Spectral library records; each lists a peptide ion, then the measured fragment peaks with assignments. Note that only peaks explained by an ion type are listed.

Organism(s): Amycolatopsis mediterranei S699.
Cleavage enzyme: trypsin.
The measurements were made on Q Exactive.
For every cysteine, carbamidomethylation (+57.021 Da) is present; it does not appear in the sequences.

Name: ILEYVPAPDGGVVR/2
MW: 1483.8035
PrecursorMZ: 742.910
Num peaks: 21
136.075 28 immonium Y
175.119 21 y1
199.180 103 a2
227.175 136 b2
235.146 16 internal YV-CO
243.134 51 internal LE
263.137 14 internal YV
293.114 71 internal EY
350.192 20 y7^2+
356.219 169 b3
392.182 62 internal EYV
406.196 123 internal LEY
487.299 147 y5
491.284 49 a4
505.263 99 internal LEYV
519.277 56 b4
699.377 63 y7
867.467 999 y9
966.528 70 y10
1129.586 67 y11
1258.634 20 y12
Reliability: confident, 99%

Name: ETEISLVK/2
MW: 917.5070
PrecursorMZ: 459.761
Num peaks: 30
72.081 274 immonium V
74.060 164 immonium T
84.045 222 immonium E-H2O
84.081 181 immonium K-NH3
86.097 999 immonium L/I
102.055 541 a1
129.102 230 y1-H2O
130.086 262 y1-NH3
147.113 480 y1
173.128 56 internal IS-CO
183.112 15 internal IS-H2O
201.123 168 internal IS
203.102 175 a2
213.086 172 b2-H2O
215.138 73 y4-NH3^2+
228.170 62 y2-H2O
231.097 53 b2
246.181 329 y2
296.196 80 internal ISL-H2O
312.153 64 internal EIS-H2O
314.206 23 internal ISL
330.164 42 internal EIS
342.129 117 b3-H2O
359.266 90 y3
446.296 729 y4
455.213 23 b4-H2O
542.239 17 b5-H2O
559.381 290 y5
670.414 109 y6-H2O
688.423 178 y6
Reliability: confident, 99%

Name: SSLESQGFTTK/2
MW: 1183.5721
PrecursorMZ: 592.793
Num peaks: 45
84.045 42 immonium E-H2O
84.081 73 immonium K-NH3
86.097 999 immonium L/I
101.071 24 immonium Q
102.055 86 immonium E
120.081 41 immonium F
129.102 109 y1-H2O
130.086 55 y1-NH3
147.076 195 a2
147.112 125 y1
157.061 35 b2-H2O
173.128 148 internal SL-CO
175.071 226 b2
198.087 13 internal SQ-H2O
199.071 14 internal ES-H2O
201.123 79 internal SL
215.139 178 internal LE-CO
216.097 32 internal SQ
217.082 13 internal ES
225.124 10 internal LE-H2O
230.149 40 y2-H2O
243.133 211 internal LE
248.160 119 y2
249.123 14 internal FT
270.144 375 b3-H2O
288.156 66 b3
312.156 13 internal SLE-H2O
330.167 55 internal SLE
331.198 55 y3-H2O
349.208 191 y3
399.186 25 b4-H2O
417.195 49 b4
496.276 55 y4
496.754 12 y9-H2O^2+
497.260 12 y9-H2O^2+ isotope
553.297 268 y5
663.344 28 y6-H2O
664.330 65 y6-NH3
681.354 110 y6
750.384 52 y7-H2O
751.363 31 y7-NH3
768.387 672 y7
879.417 151 y8-H2O
897.429 478 y8
1010.515 132 y9
Reliability: confident, 99%

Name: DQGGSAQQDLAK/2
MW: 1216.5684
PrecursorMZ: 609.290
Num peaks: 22
88.039 228 a1
129.102 323 y1-H2O
130.086 52 y1-NH3
147.113 184 y1
200.102 41 internal AQ
218.149 228 y2
226.081 189 b2-H2O
227.065 311 b2-NH3
244.092 603 b2
301.112 145 b3
331.234 49 y3
341.108 65 b4-NH3
446.258 178 y4
557.296 46 y5-NH3
574.318 224 y5
684.365 58 y6-H2O
685.349 176 y6-NH3
702.372 175 y6
773.418 261 y7
860.436 131 y8
917.465 239 y9
974.488 999 y10
Reliability: confident, 99%

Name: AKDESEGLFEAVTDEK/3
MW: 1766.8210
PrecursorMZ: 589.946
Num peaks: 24
129.102 525 y1-H2O
130.066 79 y2-NH3^2+
143.118 240 internal GL-CO
147.113 106 y1
171.113 194 internal GL
200.140 67 b2
201.123 55 internal VT
217.082 68 internal ES
249.123 302 internal FE-CO
258.145 262 y2-H2O
276.155 338 y2
277.117 343 internal FE
348.153 73 internal FEA
391.181 239 y3
444.203 55 b4
492.228 575 y4
662.334 999 y6
717.304 358 b7
773.363 79 y7-H2O
791.374 580 y7
812.369 80 b8-H2O
830.383 525 b8
938.438 322 y8
977.456 106 b9
Reliability: confident, 99%